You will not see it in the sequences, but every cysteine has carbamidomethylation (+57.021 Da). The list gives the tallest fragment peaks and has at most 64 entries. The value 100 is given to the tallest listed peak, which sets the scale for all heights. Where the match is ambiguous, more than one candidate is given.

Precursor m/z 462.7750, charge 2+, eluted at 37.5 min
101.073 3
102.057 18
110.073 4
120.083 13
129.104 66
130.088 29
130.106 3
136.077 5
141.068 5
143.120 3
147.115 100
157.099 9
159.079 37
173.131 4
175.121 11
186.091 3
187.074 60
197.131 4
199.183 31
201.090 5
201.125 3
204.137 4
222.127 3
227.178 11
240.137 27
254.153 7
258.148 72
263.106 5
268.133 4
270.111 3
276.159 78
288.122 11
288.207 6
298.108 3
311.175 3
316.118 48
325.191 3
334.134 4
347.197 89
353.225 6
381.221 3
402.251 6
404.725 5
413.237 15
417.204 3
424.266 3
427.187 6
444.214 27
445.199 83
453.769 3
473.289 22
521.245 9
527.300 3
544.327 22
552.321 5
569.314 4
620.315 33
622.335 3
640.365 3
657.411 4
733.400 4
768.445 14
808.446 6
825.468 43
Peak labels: y1 +R 175.121, y2 +I 288.207, y3 +N 402.251, y4 +A 473.289, y5 +A 544.327, y6 +L 657.411, y7 +E[Dehydrated] 768.445, y8 +G 825.468, y8 2+ 413.237, b2 +VG 157.099, b3 +E[Dehydrated] 268.133, b4 +L 381.221, y5-NH3 527.300, y8-NH3 808.446, y8-NH3 2+ 404.725, b7-NH3 620.315, b8-NH3 733.400, a2 129.104, a3 240.137, a4 353.225, precursor-H2O 2+ 453.769, a2 M+1 130.106
Top hit: VGE[Dehydrated]LAANIR
Match probability: 90%
Mass error: +17.9 ppm | Explained intensity: 28% | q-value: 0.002 | Measured neutral mass: 923.535 Da | Order not fixed by the main ion series: none

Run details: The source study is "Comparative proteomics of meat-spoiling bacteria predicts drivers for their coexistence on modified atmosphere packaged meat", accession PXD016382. Sample details: material: bacterial cells; medium: meat simulation medium; time: exponential growth phase. Digestion of the proteins employed trypsin. Acquisition details: instrument Q Exactive HF-X, fragmentation HCD.